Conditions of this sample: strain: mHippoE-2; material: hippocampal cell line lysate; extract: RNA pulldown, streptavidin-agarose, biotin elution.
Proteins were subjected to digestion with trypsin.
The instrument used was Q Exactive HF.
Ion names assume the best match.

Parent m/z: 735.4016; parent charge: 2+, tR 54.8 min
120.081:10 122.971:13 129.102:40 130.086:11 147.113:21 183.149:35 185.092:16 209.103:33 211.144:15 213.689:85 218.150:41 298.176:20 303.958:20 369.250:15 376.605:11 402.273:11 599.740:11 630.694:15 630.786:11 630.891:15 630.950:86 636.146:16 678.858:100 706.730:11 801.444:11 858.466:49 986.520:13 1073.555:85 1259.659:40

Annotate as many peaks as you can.
147.113,y1 +K
218.150,y2 +A
402.273,y4 +AL
801.444,y8
858.466,y9 +G
986.520,y10 +Q
1073.555,y11 +S
1259.659,y13 +SV
678.858,y14++ +P
211.144,b2 +LP
298.176,b3 +S
129.102,y1-H2O
130.086,y1-NH3
183.149,a2
185.092,int. PS

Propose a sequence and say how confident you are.
LPSVSQGANDVALAK, 0.99

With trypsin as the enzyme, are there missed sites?
None present.